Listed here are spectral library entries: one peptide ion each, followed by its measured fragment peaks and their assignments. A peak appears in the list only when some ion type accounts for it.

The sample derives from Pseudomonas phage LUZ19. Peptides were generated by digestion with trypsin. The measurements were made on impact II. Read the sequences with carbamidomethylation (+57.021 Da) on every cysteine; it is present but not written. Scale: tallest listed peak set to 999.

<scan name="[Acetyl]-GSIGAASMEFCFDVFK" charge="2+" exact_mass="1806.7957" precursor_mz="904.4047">
<mz>201.121 272.157 276.170 282.141 287.133 294.178 300.153 308.105 339.162 357.174 362.167 393.247 400.218 410.200 419.139 423.131 428.212 437.145 481.238 491.254 499.247 508.275 522.198 568.270 570.199 655.343 815.369 962.442 1091.487 1222.526 1309.556 1380.601</mz>
<I>41 186 26 196 42 172 349 57 41 999 25 88 54 30 67 151 431 39 29 28 117 151 64 85 69 113 108 144 86 103 40 97</I>
<ann>"internal-SI" "a3" "y2-H2O" "b3-H2O" "internal-GAAS" "y2" "b3" "internal-FC" "b4-H2O" "b4" "internal-FDV" "y3" "a5" "b5-H2O" "internal-EFC-H2O" "internal-CFD" "b5" "internal-EFC" "b6-H2O" "y4-NH3" "b6" "y4" "internal-CFDV" "b7-H2O" "internal-FCFD" "y5" "y6" "y7" "y8" "y9" "y10" "y11"</ann>
</scan>
Conf.: 0.99

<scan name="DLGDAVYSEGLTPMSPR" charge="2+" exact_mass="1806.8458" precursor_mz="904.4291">
<mz>201.120 229.115 272.169 286.138 342.175 343.160 357.175 359.202 383.154 401.166 437.166 444.208 454.200 472.203 490.247 543.276 553.261 570.270 571.272 587.296 671.319 688.344 734.336 801.429 858.450 987.494 1056.513 1074.526 1219.579 1237.591 1336.660 1407.698 1579.752</mz>
<I>203 128 88 167 28 71 54 77 46 254 20 125 105 413 26 94 41 50 188 543 22 245 33 69 413 219 30 641 55 999 217 70 35</I>
<ann>"a2" "b2" "y2" "b3" "y3-NH3" "internal-GDAV" "internal-LGDA" "y3" "b4-H2O" "b4" "internal-YSEG" "a5" "b5-H2O" "b5" "y4" "a6" "b6-H2O" "y5-NH3" "b6" "y5" "y6-NH3" "y6" "b7" "y7" "y8" "y9" "y10-H2O" "y10" "y11-H2O" "y11" "y12" "y13" "y15"</ann>
</scan>
Conf.: 0.99

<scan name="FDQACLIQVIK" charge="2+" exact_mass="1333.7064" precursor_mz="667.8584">
<mz>232.072 235.105 260.193 263.100 274.119 315.127 341.218 355.231 359.262 363.163 373.147 387.203 391.158 434.201 437.264 454.299 462.196 464.267 470.297 487.321 515.262 536.812 600.407 713.490 735.309 873.521 927.526 944.559 1055.593 1072.616 1187.648</mz>
<I>65 279 267 371 62 129 131 77 215 88 88 59 636 60 61 78 267 199 123 536 115 109 534 436 108 989 192 999 162 204 140</I>
<ann>"internal-AC" "a2" "y2" "b2" "internal-CL" "internal-DQA" "internal-IQV" "internal-LIQ" "y3" "a3" "b3-H2O" "internal-CLI" "b3" "a4" "y7^2" "internal-LIQV" "b4" "y8-NH3^2" "y4-NH3" "y4" "internal-CLIQ" "y9^2" "y5" "y6" "b6" "y7" "y8-NH3" "y8" "y9-NH3" "y9" "y10"</ann>
</scan>
Conf.: 0.99

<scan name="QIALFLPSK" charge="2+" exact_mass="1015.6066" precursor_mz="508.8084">
<mz>214.151 216.132 224.137 225.118 234.140 242.146 261.158 295.174 296.155 313.184 331.194 374.238 408.257 409.240 426.268 444.278 499.804 555.326 591.347 668.409 704.432 775.472 888.554</mz>
<I>187 22 34 26 109 49 29 77 33 85 999 14 60 69 22 190 190 165 210 95 88 253 20</I>
<ann>"a2" "y2-H2O" "b2-H2O" "b2-NH3" "y2" "b2" "internal-LF" "b3-H2O" "b3-NH3" "b3" "y3" "internal-LFL" "b4-H2O" "b4-NH3" "b4" "y4" "parent-H2O^2" "b5-H2O" "y5" "b6-H2O" "y6" "y7" "y8"</ann>
</scan>
Conf.: 0.99